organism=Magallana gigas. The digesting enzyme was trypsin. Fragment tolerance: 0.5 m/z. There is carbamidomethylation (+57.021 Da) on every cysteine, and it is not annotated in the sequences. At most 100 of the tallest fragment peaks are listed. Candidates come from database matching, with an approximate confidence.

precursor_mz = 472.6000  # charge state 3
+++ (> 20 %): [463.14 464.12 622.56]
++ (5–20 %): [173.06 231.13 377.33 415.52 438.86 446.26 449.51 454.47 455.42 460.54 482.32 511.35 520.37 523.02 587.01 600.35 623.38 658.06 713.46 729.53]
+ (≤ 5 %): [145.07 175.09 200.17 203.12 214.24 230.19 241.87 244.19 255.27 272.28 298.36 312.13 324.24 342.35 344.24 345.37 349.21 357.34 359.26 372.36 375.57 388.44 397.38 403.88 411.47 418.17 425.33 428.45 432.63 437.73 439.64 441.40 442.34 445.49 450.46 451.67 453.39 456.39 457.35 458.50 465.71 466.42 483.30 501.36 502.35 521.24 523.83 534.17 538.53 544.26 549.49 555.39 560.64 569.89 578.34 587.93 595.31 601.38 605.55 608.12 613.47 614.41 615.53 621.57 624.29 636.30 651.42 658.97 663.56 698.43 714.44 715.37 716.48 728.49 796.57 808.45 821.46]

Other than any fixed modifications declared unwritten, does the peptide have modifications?
None.

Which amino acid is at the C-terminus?
R, arginine.

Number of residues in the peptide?
Residue count: 14.

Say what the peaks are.
312.13 is y2 +HR, 482.32 is y4 +GL, 595.31 is y5 +L, 523.02 is y10^2, 587.01 is y11^2 +Q, 622.56 is y12^2 +A, 415.52 is y12^3, 658.06 is y13^2 +A, 173.06 is b2 +TA, 145.07 is a2, 483.30 is y4 iso1

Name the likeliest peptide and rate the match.
TAAQVAHAALGLHR
Confidence: 0.99

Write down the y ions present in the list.
y2, y4, y5, y10, y11, y12 and y13.

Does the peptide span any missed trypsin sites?
No.

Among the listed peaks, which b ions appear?
b2.